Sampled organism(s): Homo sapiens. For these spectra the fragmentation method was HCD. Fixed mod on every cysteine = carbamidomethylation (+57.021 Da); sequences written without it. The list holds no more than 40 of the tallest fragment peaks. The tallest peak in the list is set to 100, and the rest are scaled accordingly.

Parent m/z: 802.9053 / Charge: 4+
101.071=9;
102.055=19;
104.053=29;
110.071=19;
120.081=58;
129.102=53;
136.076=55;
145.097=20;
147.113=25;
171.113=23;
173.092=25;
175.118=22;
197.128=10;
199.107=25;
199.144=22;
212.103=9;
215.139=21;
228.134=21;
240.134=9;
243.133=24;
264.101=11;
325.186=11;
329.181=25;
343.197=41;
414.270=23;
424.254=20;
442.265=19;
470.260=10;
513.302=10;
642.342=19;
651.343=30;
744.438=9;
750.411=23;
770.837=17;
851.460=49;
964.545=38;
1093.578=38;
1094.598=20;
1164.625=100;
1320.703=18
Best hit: [+43.0058]-EDGSVGEGDLSCILKTALGVAELTVTDLFR [very likely]
Elemental formula: C137H226N36O50S; Mass error: -1.5 ppm; Protein match: Lysophosphatidylcholine acyltransferase 1 (LPCAT1, Q8NF37); Protein positions: 432-461; Protein's organism: Homo sapiens; Precursor neutral mass: 3207.592 Da
Peak identities: 102.055 -> E immonium; 120.081 -> F immonium; 175.118 -> y1; 228.134 -> int GVA; 343.197 -> int TALG; 414.270 -> int LKTA; 651.343 -> y5; 750.411 -> y6; 851.460 -> y7; 964.545 -> y8; 1093.578 -> y9; 1164.625 -> y10; 1320.703 -> y12